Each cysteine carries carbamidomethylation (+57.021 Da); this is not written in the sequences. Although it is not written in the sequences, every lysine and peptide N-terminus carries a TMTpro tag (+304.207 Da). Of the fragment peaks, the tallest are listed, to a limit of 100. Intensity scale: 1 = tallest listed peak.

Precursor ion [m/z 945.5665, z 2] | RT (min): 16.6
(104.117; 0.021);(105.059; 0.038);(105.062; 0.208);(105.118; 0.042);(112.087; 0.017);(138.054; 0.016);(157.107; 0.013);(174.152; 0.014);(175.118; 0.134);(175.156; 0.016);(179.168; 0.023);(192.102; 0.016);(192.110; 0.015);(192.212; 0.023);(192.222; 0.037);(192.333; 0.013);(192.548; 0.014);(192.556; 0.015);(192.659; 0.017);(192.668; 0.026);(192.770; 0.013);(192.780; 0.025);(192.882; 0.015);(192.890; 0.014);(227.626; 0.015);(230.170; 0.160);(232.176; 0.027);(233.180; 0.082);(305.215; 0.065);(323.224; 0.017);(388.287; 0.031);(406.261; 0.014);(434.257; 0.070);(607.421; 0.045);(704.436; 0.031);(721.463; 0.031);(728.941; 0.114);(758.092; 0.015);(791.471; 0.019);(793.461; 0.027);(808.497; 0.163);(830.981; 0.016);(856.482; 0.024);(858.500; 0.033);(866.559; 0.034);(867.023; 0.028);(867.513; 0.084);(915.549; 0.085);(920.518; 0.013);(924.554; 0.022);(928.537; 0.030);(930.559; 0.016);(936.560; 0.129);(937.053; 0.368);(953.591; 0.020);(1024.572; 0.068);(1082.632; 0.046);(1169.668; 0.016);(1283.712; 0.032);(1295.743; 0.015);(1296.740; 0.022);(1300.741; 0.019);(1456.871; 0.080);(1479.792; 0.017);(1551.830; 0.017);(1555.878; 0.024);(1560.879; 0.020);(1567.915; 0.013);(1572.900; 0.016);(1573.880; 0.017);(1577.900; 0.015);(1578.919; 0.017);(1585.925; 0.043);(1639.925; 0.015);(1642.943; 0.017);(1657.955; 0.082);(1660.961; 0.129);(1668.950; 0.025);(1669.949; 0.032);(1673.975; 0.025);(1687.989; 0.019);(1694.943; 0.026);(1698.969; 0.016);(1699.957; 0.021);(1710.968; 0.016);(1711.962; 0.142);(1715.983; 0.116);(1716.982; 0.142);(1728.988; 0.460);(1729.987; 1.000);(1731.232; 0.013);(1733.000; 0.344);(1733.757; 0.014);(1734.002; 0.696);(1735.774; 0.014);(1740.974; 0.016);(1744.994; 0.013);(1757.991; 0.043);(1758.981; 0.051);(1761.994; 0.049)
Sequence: EKSESNKR
Reliability: firm
Modifications: only the fixed ones
Formula: C62[13C]21H143N17[15N]6O25
Precursor mass error: +1.7 ppm
Bonds covered: 7 of 7
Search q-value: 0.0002
Protein match: Chromobox protein homolog 5 (CBX5, P45973)
Protein's organism: Homo sapiens
Assigned peaks: {"imm(R-NH3)": 112.09, "y1-H2O": 157.11, "y1": 175.12, "intact tag": 305.22, "a1": 406.26, "b1": 434.26, "y2": 607.42, "y3-NH3": 704.44, "y3": 721.46, "y7^2": 728.94, "y4-NH3": 791.47, "y4": 808.50, "b2": 866.56, "y5-NH3": 920.52, "p-H2O^2": 936.56, "p-NH3^2": 937.05, "b3": 953.59, "y6": 1024.57, "b4": 1082.63, "b5": 1169.67, "b6": 1283.71, "y7": 1456.87}

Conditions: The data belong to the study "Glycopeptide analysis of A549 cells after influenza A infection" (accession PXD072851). Sample conditions: organism: Homo sapiens; influenza A virus; strain: A549; material: cells; fraction: F14. enzyme=trypsin. Peptide fragmentation: HCD.